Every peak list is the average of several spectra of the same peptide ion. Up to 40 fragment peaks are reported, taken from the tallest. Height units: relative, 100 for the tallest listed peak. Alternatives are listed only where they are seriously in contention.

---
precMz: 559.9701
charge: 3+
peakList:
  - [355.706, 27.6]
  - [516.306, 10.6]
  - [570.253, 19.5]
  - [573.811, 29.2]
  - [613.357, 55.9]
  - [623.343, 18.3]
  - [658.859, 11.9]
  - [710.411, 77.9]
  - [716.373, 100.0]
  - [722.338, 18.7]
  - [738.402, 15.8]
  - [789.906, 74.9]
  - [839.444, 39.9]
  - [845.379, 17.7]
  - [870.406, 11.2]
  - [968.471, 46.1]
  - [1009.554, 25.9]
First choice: VFDAVHGLEPPLLDR
How sure: high
PTMs: none
Theoretical neutral mass: 1676.8886 Da
Share of listed intensity explained: 86%
Order not shown by the fragments: G7-E9, L12-R15
Peaks accounted for: 516.306 y4, 613.357 y5, 710.411 y6, 355.706 y6++, 1009.554 y9, 573.811 y10++, 623.343 y11++, 658.859 y12++, 716.373 y13++, 789.906 y14++, 968.471 b9, 839.444 p++

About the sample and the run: Taxonomy: Zea mays. Tandem mass spectra were obtained by CID.